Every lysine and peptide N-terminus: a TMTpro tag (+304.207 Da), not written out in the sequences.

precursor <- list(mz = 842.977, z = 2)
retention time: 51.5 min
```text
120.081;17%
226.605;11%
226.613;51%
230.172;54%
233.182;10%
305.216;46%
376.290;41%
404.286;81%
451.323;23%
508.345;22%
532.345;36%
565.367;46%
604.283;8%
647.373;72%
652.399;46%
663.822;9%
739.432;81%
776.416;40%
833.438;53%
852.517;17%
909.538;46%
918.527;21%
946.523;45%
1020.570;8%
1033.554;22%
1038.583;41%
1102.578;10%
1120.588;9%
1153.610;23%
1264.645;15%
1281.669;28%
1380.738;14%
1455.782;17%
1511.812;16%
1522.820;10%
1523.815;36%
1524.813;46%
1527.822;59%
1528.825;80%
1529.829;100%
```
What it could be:
- VQDEGISSGGK: 99%
Mods: only the fixed ones; Matched intensity: 62%; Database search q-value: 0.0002; Protein match: Reticulon-3 (Rtn3, Q9ES97); Protein positions: 697-707; Measured neutral mass: 1683.939 Da; Order taken from the database: none
Fragment ions: 404.29 [b1], 739.43 [y5], 647.37 [b3], 833.44 [b5], 305.22 [cleaved tag], 652.40 [y4], 565.37 [y3], 909.54 [y7], 946.52 [b6], 376.29 [a1], 1038.58 [y8], 776.42 [b4], 532.35 [b2], 1281.67 [y10], 451.32 [y1], 1153.61 [y9], 1033.55 [b7], 508.35 [y2], 918.53 [a6], 852.52 [y6], 1264.65 [y10-NH3], 1102.58 [b8-H2O], 1120.59 [b8], 1020.57 [y8-H2O]

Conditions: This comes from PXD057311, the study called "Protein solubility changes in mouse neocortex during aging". The sample was prepared from Mus musculus. The sample: run type: fraction series; material: neocortex; fraction: basic pH fraction 54. Enzyme used for proteolysis: trypsin. Fragmentation was carried out by HCD, with Orbitrap Exploris 480 as the instrument.